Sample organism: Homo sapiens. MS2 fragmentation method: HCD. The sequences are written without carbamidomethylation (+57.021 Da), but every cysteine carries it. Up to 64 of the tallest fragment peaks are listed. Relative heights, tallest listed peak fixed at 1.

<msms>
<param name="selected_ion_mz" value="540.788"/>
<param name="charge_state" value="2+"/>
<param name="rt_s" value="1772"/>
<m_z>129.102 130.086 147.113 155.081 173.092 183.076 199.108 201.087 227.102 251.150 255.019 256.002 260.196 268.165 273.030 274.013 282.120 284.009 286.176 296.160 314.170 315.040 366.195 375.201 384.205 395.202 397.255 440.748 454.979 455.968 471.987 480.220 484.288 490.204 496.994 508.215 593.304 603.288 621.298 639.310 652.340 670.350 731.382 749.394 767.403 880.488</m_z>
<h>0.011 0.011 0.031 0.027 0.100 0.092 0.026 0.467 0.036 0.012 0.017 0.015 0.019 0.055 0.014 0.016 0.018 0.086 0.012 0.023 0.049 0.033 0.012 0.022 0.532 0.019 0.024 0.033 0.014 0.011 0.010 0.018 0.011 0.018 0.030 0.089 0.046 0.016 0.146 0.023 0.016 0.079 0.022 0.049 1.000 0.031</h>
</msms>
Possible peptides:
  EAIPEGSHIK: 0.99
Protein: Mesoderm induction early response protein 1 (MIER1, Q8N108)
Position in protein: 242-251
Protein's organism: Homo sapiens
Residues whose order the peaks leave open: E1-A2, E5-G6
Matched peaks:
y_1-H2O 129.102
y_1-NH3 130.086
y_1 147.113
a_2 173.092
b_2-H2O 183.076
PE-CO internal 199.108
b_2 201.087
PE internal 227.102
HI internal 251.150
y_2 260.196
GSH internal 282.120
a_3 286.176
b_3-H2O 296.160
b_3 314.170
y_7-H2O(2+) 375.201
y_7(2+) 384.205
GSHI internal 395.202
y_3 397.255
y_8(2+) 440.748
y_4 484.288
PEGSH internal 508.215
PEGSHI internal 621.298
y_6-H2O 652.340
y_6 670.350
y_7-H2O 749.394
y_7 767.403
y_8 880.488